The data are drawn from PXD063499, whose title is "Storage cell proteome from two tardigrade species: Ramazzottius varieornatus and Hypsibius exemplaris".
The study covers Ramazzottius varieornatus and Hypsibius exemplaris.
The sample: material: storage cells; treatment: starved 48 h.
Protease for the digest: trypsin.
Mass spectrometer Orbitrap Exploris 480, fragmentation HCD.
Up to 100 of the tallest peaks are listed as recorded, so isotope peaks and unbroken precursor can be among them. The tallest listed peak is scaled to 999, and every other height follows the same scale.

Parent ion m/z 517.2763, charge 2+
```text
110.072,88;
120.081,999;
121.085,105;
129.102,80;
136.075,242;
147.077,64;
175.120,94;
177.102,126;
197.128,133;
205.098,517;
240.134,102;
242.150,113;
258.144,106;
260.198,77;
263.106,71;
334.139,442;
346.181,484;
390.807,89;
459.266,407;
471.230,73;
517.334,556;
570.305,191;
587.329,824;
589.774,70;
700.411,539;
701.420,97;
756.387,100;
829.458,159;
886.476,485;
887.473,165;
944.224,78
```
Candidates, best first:
1. FGEIQLGNR, firm, 99%
Calculated mass: 1032.5352 Da
Bond coverage: 7 of 8
From protein: dolichyl-diphosphooligosaccharide--protein glycotransferase (RvY_04301-1, A0A1D1V173)
Residues: 729-737
Organism: Ramazzottius varieornatus
Fragment ions:
120.08  immonium F
587.33  y5
700.41  y6
205.10  b2
886.48  y8
346.18  y3
334.14  b3
459.27  y4
570.31  y5-NH3
887.47  y8 isotope
829.46  y7
177.10  a2
242.15  int(IQ)
121.09  immonium F isotope
701.42  y6 isotope
175.12  y1